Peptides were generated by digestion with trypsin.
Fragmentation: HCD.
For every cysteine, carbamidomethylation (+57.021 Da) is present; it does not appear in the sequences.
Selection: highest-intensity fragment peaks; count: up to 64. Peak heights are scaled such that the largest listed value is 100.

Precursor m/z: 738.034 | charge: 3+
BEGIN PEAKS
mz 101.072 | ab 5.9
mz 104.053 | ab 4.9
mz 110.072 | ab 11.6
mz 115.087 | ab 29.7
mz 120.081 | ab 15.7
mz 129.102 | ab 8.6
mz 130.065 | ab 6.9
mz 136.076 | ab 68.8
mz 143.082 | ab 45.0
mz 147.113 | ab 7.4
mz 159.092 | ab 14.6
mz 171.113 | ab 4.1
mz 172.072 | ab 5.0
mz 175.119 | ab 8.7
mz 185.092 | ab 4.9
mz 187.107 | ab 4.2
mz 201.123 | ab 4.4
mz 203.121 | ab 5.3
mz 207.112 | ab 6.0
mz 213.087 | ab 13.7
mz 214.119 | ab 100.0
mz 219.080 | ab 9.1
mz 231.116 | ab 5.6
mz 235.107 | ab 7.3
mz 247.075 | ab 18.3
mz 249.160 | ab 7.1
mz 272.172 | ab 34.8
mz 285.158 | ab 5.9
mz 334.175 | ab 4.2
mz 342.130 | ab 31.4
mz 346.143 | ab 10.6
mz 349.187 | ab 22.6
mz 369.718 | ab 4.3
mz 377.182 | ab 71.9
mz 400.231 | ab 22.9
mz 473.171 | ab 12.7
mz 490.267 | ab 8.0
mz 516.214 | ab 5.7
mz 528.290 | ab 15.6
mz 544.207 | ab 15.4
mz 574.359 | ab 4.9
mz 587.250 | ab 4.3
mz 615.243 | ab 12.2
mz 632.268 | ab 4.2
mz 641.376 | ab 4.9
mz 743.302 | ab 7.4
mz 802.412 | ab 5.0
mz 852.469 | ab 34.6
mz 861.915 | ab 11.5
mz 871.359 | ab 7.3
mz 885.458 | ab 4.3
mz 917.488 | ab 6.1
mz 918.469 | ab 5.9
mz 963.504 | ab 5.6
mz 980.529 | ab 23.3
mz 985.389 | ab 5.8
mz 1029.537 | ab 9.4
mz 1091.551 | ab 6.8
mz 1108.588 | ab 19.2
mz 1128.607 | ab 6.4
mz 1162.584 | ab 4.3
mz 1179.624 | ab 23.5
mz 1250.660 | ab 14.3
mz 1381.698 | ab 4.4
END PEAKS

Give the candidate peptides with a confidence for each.
(carb)-VAYIPDEMAAQQNPLQQPR (high)

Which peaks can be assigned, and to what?
101.072 is Imm-Q, 104.053 is Imm-M, 115.087 is a1, 136.076 is Imm-Y, 143.082 is b1, 175.119 is y1, 185.092 is PD-CO internal, 207.112 is AY-CO internal, 213.087 is PD internal, 214.119 is b2, 235.107 is AY internal, 272.172 is y2, 342.130 is PDE internal, 349.187 is a3, 369.718 is y6^2, 377.182 is b3, 400.231 is y3, 473.171 is PDEM internal, 490.267 is b4, 528.290 is y4, 544.207 is PDEMA internal, 615.243 is PDEMAA internal, 641.376 is y5, 852.469 is y7, 861.915 is y15^2, 963.504 is y8-NH3, 980.529 is y8, 1091.551 is y9-NH3, 1108.588 is y9, 1179.624 is y10, 1250.660 is y11, 1381.698 is y12

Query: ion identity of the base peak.
m/z 214.119 is b2: the first 2 residues (VA), charge 1+.

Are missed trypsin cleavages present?
The peptide contains none.

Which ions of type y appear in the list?
y1, y2, y3, y4, y5, y6, y7, y8, y9, y10, y11, y12 and y15.